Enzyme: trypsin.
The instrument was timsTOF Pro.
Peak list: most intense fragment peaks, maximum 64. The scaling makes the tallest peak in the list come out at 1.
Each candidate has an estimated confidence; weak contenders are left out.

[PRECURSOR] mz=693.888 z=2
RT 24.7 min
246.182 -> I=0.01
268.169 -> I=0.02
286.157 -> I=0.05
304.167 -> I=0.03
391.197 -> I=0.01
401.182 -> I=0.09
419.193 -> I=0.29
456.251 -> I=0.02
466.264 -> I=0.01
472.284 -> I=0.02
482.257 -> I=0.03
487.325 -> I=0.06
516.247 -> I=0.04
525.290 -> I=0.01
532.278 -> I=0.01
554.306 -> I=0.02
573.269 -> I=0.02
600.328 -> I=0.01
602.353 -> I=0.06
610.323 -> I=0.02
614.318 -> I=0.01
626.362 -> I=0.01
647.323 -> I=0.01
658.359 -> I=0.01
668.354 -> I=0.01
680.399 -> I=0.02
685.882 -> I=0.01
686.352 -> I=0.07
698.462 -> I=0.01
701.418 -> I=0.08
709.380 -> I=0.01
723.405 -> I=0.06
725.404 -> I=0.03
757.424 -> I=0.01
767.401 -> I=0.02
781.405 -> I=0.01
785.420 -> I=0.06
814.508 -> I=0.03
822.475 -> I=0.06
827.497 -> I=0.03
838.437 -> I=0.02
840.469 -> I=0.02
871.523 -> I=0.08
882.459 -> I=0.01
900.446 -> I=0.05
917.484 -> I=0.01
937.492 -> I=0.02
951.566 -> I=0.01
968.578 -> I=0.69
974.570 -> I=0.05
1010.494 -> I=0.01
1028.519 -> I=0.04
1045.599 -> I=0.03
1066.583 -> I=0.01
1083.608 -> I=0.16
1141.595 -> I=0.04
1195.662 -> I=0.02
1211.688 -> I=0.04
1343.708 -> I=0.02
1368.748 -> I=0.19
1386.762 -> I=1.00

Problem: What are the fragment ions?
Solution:
| m/z | ion |
|---|---|
| 246.182 | y2 +VK |
| 487.325 | y4 +QL |
| 602.353 | y5 +D |
| 701.418 | y6 +V |
| 814.508 | y7 +L |
| 871.523 | y8 +G |
| 968.578 | y9 +P |
| 1083.608 | y10 +D |
| 1211.688 | y11 +K |
| 304.167 | b2 +[Formyl]-FK |
| 419.193 | b3 +D |
| 516.247 | b4 +P |
| 573.269 | b5 +G |
| 686.352 | b6 +L |
| 785.420 | b7 +V |
| 900.446 | b8 +D |
| 1028.519 | b9 +Q |
| 1141.595 | b10 +L |
| 1066.583 | y10-NH3 |
| 286.157 | b2-H2O |
| 401.182 | b3-H2O |
| 767.401 | b7-H2O |
| 1010.494 | b9-H2O |
| 391.197 | a3 |
| 658.359 | a6 |
| 757.424 | a7 |
| 1386.762 | prec |
| 610.323 | int(PGLVDQ) |

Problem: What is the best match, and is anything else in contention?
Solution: [Formyl]-FKDPGLVDQLVK
Certainty: strong, 85%

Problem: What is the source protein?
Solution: Serine--tRNA ligase, cytoplasmic (Sars1, P26638), residues 27 to 38.

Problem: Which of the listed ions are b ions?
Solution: b2, b3, b4, b5, b6, b7, b8, b9 and b10.

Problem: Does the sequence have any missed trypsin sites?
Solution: Yes: after K2 (1 in all).